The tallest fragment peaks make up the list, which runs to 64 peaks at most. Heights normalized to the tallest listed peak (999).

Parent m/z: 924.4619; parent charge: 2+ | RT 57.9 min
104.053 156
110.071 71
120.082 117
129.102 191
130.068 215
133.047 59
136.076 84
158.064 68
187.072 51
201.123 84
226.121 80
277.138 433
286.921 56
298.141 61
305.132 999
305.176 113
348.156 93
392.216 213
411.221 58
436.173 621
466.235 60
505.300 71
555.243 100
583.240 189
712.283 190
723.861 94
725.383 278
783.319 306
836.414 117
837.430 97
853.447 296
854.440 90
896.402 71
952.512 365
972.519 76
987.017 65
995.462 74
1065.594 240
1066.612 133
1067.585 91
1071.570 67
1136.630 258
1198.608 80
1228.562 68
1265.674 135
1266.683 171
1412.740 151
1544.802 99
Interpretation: (+26.02)-MFMFEALVQGYLSSAK
Certainty: 0.90
Mass error: +5.1 ppm; Explained intensity: 80%; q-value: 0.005; From protein: Aminoglycoside phosphotransferase domain-containing protein (Amuc_0030, B2UL88); Residues: 276-291; Protein's organism: Akkermansia muciniphila; Neutral mass: 1846.909 Da; Residues whose order the peaks leave open: G10-Y11, S13-K16
What each peak is: 392.216 [y_4], 505.300 [y_5], 725.383 [y_7], 853.447 [y_8], 952.512 [y_9], 1065.594 [y_10], 1136.630 [y_11], 1265.674 [y_12], 1412.740 [y_13], 158.064 [b_1], 305.132 [b_2], 436.173 [b_3], 583.240 [b_4], 712.283 [b_5], 783.319 [b_6], 896.402 [b_7], 995.462 [b_8], 129.102 [y_1-H2O], 201.123 [y_2-NH3], 836.414 [y_8-NH3], 130.068 [a_1], 277.138 [a_2], 555.243 [a_4], 348.156 [FEA internal], 104.053 [imm M], 120.082 [imm F], 136.076 [imm Y], 1266.683 [y_12 13C]

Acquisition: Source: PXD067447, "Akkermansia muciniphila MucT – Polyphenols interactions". organism=Akkermansia muciniphila ATCC BAA-835. The peptides come from proteins digested with trypsin. MS/MS on Orbitrap Exploris 480, fragmentation by HCD.